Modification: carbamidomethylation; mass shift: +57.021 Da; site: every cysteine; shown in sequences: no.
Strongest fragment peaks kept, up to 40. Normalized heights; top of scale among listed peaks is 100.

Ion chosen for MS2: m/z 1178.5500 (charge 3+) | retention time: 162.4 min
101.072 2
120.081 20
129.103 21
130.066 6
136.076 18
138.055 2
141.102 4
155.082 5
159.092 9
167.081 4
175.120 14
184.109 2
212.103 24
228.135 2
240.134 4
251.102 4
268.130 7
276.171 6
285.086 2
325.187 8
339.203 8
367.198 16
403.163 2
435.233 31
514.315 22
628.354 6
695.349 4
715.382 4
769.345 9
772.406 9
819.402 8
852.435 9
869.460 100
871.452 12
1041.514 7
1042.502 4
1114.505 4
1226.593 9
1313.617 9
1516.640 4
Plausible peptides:
1. [Acetyl]-LNVFKNDQDTWDYTNPNLSGQGDPGSNPNKR - good
Modifications: acetylation on the N-terminus; Chemical formula: C151H225N45O54; Share of listed intensity explained: 74%; Backbone bonds with an ion: 10 of 30; Taxon: Homo sapiens; Precursor neutral mass: 3532.628 Da
Ion assignments: 869.460 [y(8)]; 435.233 [y(8)²⁺]; 212.103 [int NP]; 514.315 [y(4)]; 120.081 [imm(F)]; 136.076 [imm(Y)]; 175.120 [y(1)]; 772.406 [y(7)]; 852.435 [y(8)-NH3]; 1226.593 [y(12)]; 1313.617 [y(13)]; 159.092 [imm(W)]; 819.402 [y(16)²⁺]; 325.187 [int PNL]; 1041.514 [y(10)]; 276.171 [int FK]; 628.354 [y(5)]; 155.082 [int PG]; 715.382 [y(6)]; 184.109 [int NP-CO]; 101.072 [imm(Q)]; 228.135 [int NL]; 403.163 [int DTW]

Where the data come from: Sample from Homo sapiens. Experimental condition: material: peripheral blood mononuclear cells; treatment: inflammatory stimulation; extract: nuclear proteins; method: Q Exactive LC-MS/MS. Protease used: trypsin. Fragmentation was carried out by HCD.